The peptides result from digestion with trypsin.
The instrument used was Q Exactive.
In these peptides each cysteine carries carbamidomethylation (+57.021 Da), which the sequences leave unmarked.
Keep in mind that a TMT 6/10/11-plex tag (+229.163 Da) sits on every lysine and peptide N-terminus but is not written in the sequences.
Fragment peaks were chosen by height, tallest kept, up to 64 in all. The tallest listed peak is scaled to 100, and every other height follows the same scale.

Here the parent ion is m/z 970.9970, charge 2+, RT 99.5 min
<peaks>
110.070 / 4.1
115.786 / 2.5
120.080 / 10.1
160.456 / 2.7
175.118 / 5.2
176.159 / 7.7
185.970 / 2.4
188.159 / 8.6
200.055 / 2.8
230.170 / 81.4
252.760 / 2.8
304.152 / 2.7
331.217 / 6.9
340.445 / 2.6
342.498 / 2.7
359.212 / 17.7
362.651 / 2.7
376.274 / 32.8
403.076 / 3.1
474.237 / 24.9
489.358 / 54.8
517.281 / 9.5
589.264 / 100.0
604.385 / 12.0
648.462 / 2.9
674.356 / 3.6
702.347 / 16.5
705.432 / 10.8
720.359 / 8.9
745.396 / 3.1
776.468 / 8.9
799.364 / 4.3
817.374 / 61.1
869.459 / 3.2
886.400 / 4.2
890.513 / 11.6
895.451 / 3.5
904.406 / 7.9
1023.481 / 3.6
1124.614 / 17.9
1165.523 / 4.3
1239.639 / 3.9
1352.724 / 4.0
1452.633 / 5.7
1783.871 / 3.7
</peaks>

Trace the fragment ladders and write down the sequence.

A precursor at m/z 970.9970 with charge 2+ means a neutral mass of 1939.979 Da.

Beginning at water plus a proton (19.018), read the y ions from the C-terminus:
y1 376.274: +357.256 = K(+229.16)
y2 489.358: +113.084 = L/I
y3 604.385: +115.027 = D
y4 705.432: +101.047 = T
y5 776.468: +71.036 = A
y6 890.513: +114.045 = N
y8 1124.614: +234.101 = a gap that may be A + Y, or F + S, or H + P (this step gives no order)
y9 1239.639: +115.025 = maybe D
y10 1352.724: +113.085 = L/I
From the end of the y ladder to the whole peptide (MH+): 588.26 = a gap, not read here

b series, reading in from the N-terminus, initial value a proton (1.007):
b1 359.212: +358.205 = E with the terminal +229.16
b2 474.237: +115.025 = D
b3 589.264: +115.027 = D
b4 702.347: +113.083 = L/I
b5 817.374: +115.027 = maybe D
b6 904.406: +87.032 = S
b8 1165.523: +261.117 = a gap that may be F + N (this step gives no order)
b? 1452.633: +287.110 = a gap that may be T + W (this step gives no order)
From the last b ion to the whole peptide (MH+ - H2O): 470.34 = a gap that may be K(+229.16) + L/I (this step gives no order)

Given the precursor mass, the b ion at 904.406 and the y ion at 890.513 break bonds that are 147.07 apart: F

These singly charged ions give only part of the sequence: EDDL[115.027 Da]SFNATDLK. L is written for L/I.

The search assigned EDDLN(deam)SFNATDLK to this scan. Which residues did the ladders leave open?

Gap 115.027 -> N(deam) (115.027)
Peptide mass: 1939.978 Da (calculated).

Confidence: 99%
Assigned peaks: {"y_1": 376.274, "y_2": 489.358, "y_3": 604.385, "y_4": 705.432, "y_5": 776.468, "y_6": 890.513, "y_8": 1124.614, "y_9": 1239.639, "y_10": 1352.724, "b_1": 359.212, "b_2": 474.237, "b_3": 589.264, "b_4": 702.347, "b_5": 817.374, "b_6": 904.406, "b_8": 1165.523, "b_11": 1452.633, "b_5-H2O": 799.364, "b_6-H2O": 886.400, "a_1": 331.217, "a_4": 674.356, "imm. F": 120.080, "whole tag": 230.170}